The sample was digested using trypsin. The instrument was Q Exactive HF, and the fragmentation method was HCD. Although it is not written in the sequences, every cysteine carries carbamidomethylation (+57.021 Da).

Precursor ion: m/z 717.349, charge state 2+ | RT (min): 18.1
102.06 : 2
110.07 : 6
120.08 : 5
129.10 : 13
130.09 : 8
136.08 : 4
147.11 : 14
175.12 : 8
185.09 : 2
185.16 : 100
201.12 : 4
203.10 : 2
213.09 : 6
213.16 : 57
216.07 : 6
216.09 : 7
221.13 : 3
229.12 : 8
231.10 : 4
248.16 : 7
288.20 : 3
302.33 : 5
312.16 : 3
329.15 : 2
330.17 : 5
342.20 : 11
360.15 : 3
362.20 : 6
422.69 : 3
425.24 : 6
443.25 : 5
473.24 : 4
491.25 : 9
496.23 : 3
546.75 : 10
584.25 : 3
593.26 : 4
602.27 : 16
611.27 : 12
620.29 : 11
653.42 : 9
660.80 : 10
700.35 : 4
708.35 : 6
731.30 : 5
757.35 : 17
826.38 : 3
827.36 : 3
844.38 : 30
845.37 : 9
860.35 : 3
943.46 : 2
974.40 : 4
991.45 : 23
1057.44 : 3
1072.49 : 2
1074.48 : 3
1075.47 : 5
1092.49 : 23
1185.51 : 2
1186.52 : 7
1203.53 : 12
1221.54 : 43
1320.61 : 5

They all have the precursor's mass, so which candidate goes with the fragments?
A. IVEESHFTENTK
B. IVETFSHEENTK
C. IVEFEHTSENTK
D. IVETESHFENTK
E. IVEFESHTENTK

Choice B, IVETFSHEENTK. Looking at matched b and y ions, we get 15 for A, 22 for B, 15 for C, 18 for D and 15 for E.

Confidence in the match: confident, 99%
Explained peaks: a2 at 185.16; b2 at 213.16; y10 at 1221.54; y7 at 844.38; y9 at 1092.49; y8 at 991.45; y6 at 757.35; y10-H2O++ at 602.27; y1 at 147.11; y1-H2O at 129.10; y10-H2O at 1203.53; y10++ at 611.27; b3 at 342.20; y5 at 620.29; y9++ at 546.75; y11++ at 660.80; y4 at 491.25; y1-NH3 at 130.09; VE internal at 229.12; y2 at 248.16; b10 at 1186.52; y3 at 362.20; p-H2O++ at 708.35; immonium H at 110.07; b4-H2O at 425.24; ET-H2O internal at 213.09; y11 at 1320.61; immonium F at 120.08; VET internal at 330.17; y9-NH3 at 1075.47; b4 at 443.25; VE-CO internal at 201.12; y4-H2O at 473.24; ET internal at 231.10; VET-H2O internal at 312.16; y9-H2O at 1074.48; y7-NH3 at 827.36; y7++ at 422.69; y7-H2O at 826.38; y8++ at 496.23; b8 at 943.46; ET-CO internal at 203.10; immonium E at 102.06; b9 at 1072.49